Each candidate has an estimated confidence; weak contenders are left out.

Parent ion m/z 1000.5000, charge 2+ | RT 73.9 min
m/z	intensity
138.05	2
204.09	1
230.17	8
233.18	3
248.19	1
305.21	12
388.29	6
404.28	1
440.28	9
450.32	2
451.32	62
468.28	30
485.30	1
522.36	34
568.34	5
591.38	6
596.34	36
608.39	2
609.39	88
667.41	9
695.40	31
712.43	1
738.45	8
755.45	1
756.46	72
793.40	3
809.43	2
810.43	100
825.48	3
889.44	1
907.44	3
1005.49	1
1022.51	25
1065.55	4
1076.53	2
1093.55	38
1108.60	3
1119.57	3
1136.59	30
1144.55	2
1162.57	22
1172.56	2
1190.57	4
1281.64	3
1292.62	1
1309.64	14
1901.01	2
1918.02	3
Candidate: (tmtpro)-YQVDPDAC(triox)FSAK(tmtpro) - 0.90
Mods: a TMTpro tag on the N-terminus, trioxidation on C8 and a TMTpro tag on K12 | Error: +0.0 ppm | Bond coverage: 10 of 11 | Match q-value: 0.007 | Protein: Non-selective voltage-gated ion channel VDAC1 (Vdac1, Q9Z2L0) | Residues whose order the peaks leave open: P5-D6
Peak assignments: 305.21 intact tag, 440.28 a1, 451.32 y1, 468.28 b1, 522.36 y2, 568.34 a2, 591.38 y3-H2O, 596.34 b2, 609.39 y3, 667.41 a3, 695.40 b3, 738.45 y4-H2O, 756.46 y4, 793.40 b4-NH3, 810.43 b4, 889.44 y5-H2O, 907.44 y5, 1005.49 b6-NH3, 1022.51 b6, 1065.55 a7, 1076.53 b7-NH3, 1093.55 b7, 1172.56 y8-H2O, 1190.57 y8

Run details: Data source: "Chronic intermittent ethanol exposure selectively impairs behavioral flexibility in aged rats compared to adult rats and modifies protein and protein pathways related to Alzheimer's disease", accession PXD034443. Organism(s): Rattus norvegicus. Experimental condition: material: hippocampus; time: young adult (8 weeks old at start); tmt mix: ethanol gavage and water gavage rats; fraction: 20. Enzyme: trypsin. The spectra were recorded on Q Exactive HF.